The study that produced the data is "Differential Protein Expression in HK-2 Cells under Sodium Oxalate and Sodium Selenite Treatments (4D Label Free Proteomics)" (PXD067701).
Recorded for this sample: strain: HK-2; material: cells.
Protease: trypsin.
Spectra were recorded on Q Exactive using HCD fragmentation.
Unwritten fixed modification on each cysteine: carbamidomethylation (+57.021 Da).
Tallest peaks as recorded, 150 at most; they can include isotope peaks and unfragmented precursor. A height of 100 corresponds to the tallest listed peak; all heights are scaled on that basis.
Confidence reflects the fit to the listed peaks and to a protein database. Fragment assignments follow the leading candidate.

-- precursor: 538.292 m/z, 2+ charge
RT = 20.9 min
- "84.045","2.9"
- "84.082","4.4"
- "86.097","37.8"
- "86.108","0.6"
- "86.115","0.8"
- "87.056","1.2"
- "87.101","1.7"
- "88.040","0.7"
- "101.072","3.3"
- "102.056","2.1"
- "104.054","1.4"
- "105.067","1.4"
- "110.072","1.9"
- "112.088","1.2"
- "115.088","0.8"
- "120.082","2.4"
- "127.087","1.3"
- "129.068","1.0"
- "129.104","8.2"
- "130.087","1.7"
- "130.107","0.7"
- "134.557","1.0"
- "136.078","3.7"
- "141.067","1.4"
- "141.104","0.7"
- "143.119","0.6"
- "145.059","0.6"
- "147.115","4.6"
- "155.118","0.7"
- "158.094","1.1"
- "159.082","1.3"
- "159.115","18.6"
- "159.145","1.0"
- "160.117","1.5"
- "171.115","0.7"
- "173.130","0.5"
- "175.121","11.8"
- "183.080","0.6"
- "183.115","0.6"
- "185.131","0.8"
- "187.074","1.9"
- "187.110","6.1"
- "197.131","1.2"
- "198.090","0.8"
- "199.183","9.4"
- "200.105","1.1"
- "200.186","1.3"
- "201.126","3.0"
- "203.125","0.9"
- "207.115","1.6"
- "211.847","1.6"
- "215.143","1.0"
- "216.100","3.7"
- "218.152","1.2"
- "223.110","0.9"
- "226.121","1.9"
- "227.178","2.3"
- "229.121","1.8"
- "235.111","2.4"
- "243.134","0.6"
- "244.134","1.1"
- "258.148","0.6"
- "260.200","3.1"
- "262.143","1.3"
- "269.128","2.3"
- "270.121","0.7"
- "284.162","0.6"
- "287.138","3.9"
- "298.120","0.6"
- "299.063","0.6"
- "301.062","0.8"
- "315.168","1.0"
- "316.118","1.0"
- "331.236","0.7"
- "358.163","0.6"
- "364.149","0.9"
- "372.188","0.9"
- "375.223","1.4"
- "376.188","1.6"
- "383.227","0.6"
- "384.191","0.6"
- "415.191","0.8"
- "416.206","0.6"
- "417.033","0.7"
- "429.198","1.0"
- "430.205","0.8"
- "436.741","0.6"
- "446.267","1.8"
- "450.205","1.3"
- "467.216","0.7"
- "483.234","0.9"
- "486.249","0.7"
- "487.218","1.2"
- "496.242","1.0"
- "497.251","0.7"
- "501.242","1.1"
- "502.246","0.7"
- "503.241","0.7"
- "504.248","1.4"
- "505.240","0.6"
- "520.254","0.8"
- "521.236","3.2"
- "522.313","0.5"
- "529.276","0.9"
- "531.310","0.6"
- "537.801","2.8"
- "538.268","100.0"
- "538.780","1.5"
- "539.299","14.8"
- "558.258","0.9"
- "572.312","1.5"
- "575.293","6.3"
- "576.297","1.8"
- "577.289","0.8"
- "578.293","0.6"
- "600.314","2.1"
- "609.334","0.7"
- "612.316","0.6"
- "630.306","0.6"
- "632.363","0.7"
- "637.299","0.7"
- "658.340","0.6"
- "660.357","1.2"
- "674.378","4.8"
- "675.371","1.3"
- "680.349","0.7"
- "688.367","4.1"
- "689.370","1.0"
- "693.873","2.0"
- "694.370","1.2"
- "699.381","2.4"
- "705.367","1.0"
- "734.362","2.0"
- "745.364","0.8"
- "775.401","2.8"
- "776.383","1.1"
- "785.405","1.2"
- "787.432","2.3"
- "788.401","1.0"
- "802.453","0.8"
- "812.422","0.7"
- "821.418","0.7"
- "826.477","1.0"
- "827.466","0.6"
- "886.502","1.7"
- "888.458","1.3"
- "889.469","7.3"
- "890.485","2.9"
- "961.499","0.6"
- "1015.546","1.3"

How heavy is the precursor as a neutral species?
M = (m/z − 1.00728) × 2 = 1074.569 Da.

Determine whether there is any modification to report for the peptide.
No.

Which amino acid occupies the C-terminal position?
Lysine, K.

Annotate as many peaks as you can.
m/z 147.115: y1
m/z 260.200: y2
m/z 375.223: y3
m/z 446.267: y4
m/z 674.378: y6
m/z 802.453: y7
m/z 889.469: y8
m/z 187.110: b2
m/z 630.306: b6
m/z 129.104: y1-H2O
m/z 130.087: y1-NH3
m/z 785.405: y7-NH3
m/z 384.191: b4-H2O
m/z 612.316: b6-H2O
m/z 159.115: a2
m/z 529.276: prec-H2O++
m/z 315.168: VSQ internal
m/z 316.118: EAD internal
m/z 84.045: imm E-H2O
m/z 84.082: imm K-NH3
m/z 86.097: imm L/I
m/z 88.040: imm D
m/z 101.072: imm Q
m/z 102.056: imm E
m/z 130.107: y1-H2O isotope
m/z 160.117: a2 isotope

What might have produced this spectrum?
SVSQVEADLK (confidence 99%)